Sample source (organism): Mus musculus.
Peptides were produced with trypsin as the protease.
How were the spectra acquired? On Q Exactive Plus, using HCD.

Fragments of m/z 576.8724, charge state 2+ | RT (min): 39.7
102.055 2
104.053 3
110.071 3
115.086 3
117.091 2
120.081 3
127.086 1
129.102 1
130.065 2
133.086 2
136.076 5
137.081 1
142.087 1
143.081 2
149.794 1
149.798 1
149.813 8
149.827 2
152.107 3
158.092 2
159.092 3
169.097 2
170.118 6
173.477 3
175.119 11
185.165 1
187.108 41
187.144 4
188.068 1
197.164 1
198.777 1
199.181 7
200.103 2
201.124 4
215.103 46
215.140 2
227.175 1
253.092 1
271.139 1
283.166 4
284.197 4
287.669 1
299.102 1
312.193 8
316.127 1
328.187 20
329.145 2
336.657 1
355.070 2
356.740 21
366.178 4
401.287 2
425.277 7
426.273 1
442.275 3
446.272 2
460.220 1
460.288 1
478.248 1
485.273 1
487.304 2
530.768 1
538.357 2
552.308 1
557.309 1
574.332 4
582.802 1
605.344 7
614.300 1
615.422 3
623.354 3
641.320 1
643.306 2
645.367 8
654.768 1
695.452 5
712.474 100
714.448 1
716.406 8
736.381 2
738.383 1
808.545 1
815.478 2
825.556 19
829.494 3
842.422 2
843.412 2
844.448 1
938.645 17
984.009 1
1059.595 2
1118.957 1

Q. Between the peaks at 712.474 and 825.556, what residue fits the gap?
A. A gap of 113.082 fits leucine or isoleucine (L/I), residue mass 113.084.

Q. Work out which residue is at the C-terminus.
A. R, arginine.

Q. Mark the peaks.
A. 175.119 y1, 401.287 y3, 615.422 y4, 712.474 y5, 356.740 y5++, 825.556 y6, 938.645 y7, 215.103 b2, 328.187 b3, 158.092 y1-NH3, 695.452 y5-NH3, 187.108 a2, 199.181 internal LI-CO, 227.175 internal LI, 284.197 internal PK[+86.0368]-CO, 312.193 internal PK[+86.0368], 425.277 internal IPK[+86.0368], 538.357 internal LIPK[+86.0368]

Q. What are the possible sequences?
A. DVLIPK[+86.0368]IIR
Assignment confidence: 90%

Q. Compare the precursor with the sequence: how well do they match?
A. Calculation gives m/z 576.8712, hence an error of +2.1 ppm.